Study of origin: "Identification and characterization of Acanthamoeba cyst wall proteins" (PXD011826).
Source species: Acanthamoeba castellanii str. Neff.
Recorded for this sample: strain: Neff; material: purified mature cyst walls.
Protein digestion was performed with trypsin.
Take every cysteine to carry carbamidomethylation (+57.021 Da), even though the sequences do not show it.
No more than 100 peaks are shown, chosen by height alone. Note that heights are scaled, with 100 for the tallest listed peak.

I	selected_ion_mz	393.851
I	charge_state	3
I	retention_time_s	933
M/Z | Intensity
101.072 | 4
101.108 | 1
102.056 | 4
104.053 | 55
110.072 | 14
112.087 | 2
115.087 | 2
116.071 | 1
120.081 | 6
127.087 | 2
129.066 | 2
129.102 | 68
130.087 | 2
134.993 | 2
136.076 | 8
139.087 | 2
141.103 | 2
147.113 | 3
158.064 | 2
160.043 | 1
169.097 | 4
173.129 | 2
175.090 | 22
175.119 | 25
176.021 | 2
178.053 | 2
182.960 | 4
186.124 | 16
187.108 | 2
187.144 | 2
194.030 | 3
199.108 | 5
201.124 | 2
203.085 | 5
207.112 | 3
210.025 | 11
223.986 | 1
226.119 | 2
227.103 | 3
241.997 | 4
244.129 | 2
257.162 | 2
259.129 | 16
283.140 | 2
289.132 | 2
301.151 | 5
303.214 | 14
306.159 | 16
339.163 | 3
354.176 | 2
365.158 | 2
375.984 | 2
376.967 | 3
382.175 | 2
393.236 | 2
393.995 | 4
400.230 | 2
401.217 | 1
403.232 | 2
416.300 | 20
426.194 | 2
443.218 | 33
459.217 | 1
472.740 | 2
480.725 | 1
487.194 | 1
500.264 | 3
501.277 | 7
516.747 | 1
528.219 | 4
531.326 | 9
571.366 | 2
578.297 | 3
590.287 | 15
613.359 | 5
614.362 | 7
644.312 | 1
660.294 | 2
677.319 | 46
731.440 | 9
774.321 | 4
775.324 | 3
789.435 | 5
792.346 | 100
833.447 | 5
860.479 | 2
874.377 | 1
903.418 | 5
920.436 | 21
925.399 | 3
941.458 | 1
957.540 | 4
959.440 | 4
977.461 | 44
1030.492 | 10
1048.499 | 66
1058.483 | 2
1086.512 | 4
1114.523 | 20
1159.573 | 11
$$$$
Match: MAGKDSFHMR (99%)
Modified residues: none
Molecular formula: C49H78N16O14S2
Theoretical neutral mass: 1178.5325 Da
Backbone bonds with an ion: 9 of 9
Species: Acanthamoeba castellanii
Neutral mass: 1178.531 Da
Order taken from the database: none
Matched peaks: 175.119 y1, 306.159 y2, 443.218 y3, 590.287 y4, 677.319 y5, 339.163 y5 2+, 792.346 y6, 920.436 y7, 977.461 y8, 1048.499 y9, 203.085 b2, 289.132 y2-NH3, 426.194 y3-NH3, 660.294 y5-NH3, 903.418 y7-NH3, 480.725 y8-NH3 2+, 1030.492 y9-H2O, 175.090 a2, 101.072 internal-AG-CO, 129.066 internal-AG, 186.124 internal-GK, 244.129 internal-KD, 257.162 internal-AGK, 301.151 internal-GKD, 487.194 internal-DSFH, 101.108 imm. K, 104.053 imm. M, 110.072 imm. H, 112.087 imm. R-NH3, 120.081 imm. F